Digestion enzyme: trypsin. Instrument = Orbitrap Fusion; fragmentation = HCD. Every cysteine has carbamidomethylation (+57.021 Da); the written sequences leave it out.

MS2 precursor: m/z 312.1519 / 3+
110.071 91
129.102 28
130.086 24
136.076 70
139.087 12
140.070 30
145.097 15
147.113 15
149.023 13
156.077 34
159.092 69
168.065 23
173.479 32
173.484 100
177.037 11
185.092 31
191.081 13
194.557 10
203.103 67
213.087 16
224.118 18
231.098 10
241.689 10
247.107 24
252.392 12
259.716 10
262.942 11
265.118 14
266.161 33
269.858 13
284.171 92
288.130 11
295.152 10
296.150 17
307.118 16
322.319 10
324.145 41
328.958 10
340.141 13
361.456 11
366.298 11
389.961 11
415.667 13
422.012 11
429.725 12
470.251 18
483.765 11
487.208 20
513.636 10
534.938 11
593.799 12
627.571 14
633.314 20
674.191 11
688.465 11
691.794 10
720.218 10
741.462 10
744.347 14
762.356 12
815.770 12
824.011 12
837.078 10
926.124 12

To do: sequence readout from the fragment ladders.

Precursor m/z = 312.1519, charge = 3+, neutral mass = 933.434 Da.

y series, C-terminal residue first, counted from water plus a proton (19.018):
y1 147.113: +128.095 = K
y2 284.171: +137.058 = H
y3 470.251: +186.080 = W
y4 633.314: +163.063 = Y
y5 762.356: +129.042 = E
From the final y ion to the full peptide (MH+): 172.09 = a gap that could be A + T

These steps get as far as <gap 172.09>EYWHK, leaving the gaps open.

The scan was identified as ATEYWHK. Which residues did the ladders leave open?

172.09 Da is AT, whose residues add up to 172.085.
Its calculated mass is 933.434 Da, and the precursor gives 933.434.

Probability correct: 0.99
Peak assignments:
110.071	H immonium
129.102	y1-H2O
130.086	y1-NH3
136.076	Y immonium
145.097	a2
147.113	y1
159.092	W immonium
266.161	y2-H2O
284.171	y2
470.251	y3
487.208	int YWH
633.314	y4
744.347	y5-H2O
762.356	y5